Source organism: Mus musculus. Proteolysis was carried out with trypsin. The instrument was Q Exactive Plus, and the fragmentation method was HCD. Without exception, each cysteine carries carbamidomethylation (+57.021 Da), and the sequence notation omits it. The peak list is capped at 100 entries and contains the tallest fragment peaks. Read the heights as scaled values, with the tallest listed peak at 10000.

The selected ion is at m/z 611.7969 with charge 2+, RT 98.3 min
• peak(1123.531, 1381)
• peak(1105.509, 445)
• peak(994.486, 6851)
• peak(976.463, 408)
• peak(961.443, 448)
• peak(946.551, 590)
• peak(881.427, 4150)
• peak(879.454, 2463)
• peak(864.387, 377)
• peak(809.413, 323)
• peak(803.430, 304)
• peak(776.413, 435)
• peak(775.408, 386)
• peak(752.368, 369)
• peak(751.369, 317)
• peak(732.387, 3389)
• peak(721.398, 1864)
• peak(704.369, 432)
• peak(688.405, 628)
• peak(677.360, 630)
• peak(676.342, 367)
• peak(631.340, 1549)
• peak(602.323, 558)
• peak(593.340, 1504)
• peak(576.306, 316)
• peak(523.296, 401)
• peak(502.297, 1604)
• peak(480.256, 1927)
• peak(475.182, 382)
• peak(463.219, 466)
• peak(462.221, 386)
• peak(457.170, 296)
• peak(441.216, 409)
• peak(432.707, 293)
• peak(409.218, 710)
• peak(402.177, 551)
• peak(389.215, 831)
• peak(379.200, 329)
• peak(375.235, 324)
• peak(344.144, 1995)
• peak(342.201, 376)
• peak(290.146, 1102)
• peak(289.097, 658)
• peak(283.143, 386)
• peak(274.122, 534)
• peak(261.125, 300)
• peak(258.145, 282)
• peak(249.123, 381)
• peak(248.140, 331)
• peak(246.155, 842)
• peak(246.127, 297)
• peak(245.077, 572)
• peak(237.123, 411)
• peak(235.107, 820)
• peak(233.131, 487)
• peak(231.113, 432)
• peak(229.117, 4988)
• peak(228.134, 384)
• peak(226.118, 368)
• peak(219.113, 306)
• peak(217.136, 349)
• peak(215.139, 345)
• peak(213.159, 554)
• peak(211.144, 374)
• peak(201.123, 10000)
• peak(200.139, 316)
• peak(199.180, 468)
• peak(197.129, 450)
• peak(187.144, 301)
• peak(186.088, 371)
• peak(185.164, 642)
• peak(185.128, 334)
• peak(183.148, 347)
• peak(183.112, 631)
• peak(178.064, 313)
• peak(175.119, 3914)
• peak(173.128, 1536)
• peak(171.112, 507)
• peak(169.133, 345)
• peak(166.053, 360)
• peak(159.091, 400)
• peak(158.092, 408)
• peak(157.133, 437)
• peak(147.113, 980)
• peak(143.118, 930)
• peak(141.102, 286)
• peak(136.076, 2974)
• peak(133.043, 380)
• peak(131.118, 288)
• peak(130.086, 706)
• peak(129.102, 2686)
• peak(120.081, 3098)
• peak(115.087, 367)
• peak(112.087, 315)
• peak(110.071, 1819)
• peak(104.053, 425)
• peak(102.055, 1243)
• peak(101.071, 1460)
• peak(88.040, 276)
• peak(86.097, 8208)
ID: VEDFTELVDR (90%)
Modifications: none
Molecular formula: C53H83N13O20
Calculated monoisotopic mass: 1221.5877 Da
Intensity explained: 54%
Cleavages seen: 9 of 9
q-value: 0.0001
Protein's organism: Mus musculus
Observed mass: 1221.579 Da
Residues whose order the peaks leave open: none
Fragment annotation: immonium L/I (86.097); immonium D (88.040); immonium E (102.055); immonium R-NH3 (112.087); immonium F (120.081); y1-NH3 (158.092); y1 (175.119); internal-LV-CO (185.164); a2 (201.123); internal-LV (213.159); b2 (229.117); internal-FT-H2O (231.113); internal-ED (245.077); internal-FT (249.123); y2 (290.146); internal-ELV (342.201); b3 (344.144); y3 (389.215); y4 (502.297); y5 (631.340); y6 (732.387); y7 (879.454); y8-H2O (976.463); y8 (994.486); y9-H2O (1105.509); y9 (1123.531)